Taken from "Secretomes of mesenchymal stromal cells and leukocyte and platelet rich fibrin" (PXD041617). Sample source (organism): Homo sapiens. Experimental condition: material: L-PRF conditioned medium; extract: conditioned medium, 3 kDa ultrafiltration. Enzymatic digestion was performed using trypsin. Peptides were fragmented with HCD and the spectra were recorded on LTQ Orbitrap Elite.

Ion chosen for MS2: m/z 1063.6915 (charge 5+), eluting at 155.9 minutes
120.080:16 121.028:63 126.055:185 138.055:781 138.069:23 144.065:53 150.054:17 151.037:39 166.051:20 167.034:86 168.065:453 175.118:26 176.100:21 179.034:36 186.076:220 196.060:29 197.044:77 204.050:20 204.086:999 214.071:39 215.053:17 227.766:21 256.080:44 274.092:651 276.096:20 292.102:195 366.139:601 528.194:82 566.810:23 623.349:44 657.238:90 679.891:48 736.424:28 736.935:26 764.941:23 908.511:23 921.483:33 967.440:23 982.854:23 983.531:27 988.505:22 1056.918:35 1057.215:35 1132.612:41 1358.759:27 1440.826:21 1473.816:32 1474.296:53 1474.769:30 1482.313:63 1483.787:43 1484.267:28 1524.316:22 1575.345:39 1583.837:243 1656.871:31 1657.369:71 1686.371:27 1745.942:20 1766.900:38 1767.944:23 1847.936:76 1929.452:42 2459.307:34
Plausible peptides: {"LSLHRPALEDLLLGSEAN[+2350.8304]LTC[+57.0215]TLTGLR": 0.90}
Calculated mass: 5313.4213 Da | Error: -0.0 ppm | Measured neutral mass: 5313.421 Da
Annotation: HexNAc 204.086, HexNAc fragment 138.055, NeuAc-H2O 274.092, HexHexNAc 366.139, HexNAc-2H2O 168.065, Y1^2 1583.837, HexNAc-H2O 186.076, NeuAc 292.102, HexHexNAcNeuAc 657.238, Hex2HexNAc 528.194, Y1+Fuc^2 iso1 1657.369, Y0^2 1482.313, HexNAc fragment 144.065, b12^2 679.891, b11^2 623.349, b10 1132.612, y8 921.483, Y1+Fuc^2 1656.871, b13^2 736.424, b12 1358.759, y1 175.118, b17^2 908.511, b14^2 764.941, b10^2 566.810